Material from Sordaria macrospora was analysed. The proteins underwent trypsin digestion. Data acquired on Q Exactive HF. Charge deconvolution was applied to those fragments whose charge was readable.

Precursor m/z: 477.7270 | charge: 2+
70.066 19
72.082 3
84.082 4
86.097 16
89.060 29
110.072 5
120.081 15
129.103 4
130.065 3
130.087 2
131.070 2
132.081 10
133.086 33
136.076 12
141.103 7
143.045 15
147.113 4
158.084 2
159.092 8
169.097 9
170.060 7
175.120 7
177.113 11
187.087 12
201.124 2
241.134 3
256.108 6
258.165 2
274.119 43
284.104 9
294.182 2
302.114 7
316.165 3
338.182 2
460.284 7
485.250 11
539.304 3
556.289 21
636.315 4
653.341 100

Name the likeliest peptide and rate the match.
DWPAFYR
Match probability: 0.99

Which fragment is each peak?
y5: 653.341
a2: 274.119
y4: 556.289
immonium P: 70.066
immonium F: 120.081
immonium Y: 136.076
y3: 485.250
b2-H2O: 284.104
int PA: 169.097
immonium W: 159.092
int PA-CO: 141.103
b2: 302.114
y1: 175.120
y5-NH3: 636.315
int PAF: 316.165
y2: 338.182

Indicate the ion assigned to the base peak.
That's y5 at m/z 653.341, in other words the last 5 residues (PAFYR), charge 1+.

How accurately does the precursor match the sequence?
Taking 477.7271 as the calculated m/z, the error equals -0.1 ppm.